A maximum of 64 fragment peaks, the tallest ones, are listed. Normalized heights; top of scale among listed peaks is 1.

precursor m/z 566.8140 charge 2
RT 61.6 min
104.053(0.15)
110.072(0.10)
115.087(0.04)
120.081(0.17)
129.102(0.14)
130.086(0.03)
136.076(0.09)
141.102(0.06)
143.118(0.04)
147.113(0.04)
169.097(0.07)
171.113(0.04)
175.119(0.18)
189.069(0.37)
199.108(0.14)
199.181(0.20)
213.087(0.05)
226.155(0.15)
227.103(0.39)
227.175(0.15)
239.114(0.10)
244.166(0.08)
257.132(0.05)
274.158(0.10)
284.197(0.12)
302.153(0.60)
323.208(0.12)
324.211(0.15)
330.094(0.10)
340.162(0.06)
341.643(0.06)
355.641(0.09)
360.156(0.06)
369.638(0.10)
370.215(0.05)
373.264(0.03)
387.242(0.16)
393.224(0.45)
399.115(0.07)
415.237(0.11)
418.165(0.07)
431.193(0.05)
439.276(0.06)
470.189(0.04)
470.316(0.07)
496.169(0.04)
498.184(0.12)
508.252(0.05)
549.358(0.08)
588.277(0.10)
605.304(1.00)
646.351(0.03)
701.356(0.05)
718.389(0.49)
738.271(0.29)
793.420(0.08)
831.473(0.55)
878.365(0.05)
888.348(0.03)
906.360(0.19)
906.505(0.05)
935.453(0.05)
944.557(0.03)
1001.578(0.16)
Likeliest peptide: MGIIIPDFAR
ID confidence: confident, 99%
Mods: none
Chemical formula: C52H85N13O13S
Explained intensity: 61%
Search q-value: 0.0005
Precursor neutral mass: 1131.613 Da
Peptide ends: one end was not made by the enzyme
Residues whose order the peaks leave open: F8-A9
Matched peaks: 175.119 -> y1, 393.224 -> y3, 508.252 -> y4, 605.304 -> y5, 718.389 -> y6, 831.473 -> y7, 944.557 -> y8, 1001.578 -> y9, 189.069 -> b2, 302.153 -> b3, 415.237 -> b4, 588.277 -> y5-NH3, 701.356 -> y6-NH3, 274.158 -> a3, 387.242 -> a4, 143.118 -> GI-CO internal, 171.113 -> GI internal, 199.181 -> II-CO internal, 213.087 -> PD internal, 227.175 -> II internal, 284.197 -> GII internal, 360.156 -> PDF internal, 431.193 -> PDFA internal, 104.053 -> Imm-M, 120.081 -> Imm-F

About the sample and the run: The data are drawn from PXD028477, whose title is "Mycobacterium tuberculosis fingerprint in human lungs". Species in the dataset: Homo sapiens and Mycobacterium tuberculosis H37Rv. Conditions of this sample: material: exhaled breath condensate; extract: total protein, trypsin digest. Digested with trypsin. Instrument = Q Exactive HF-X.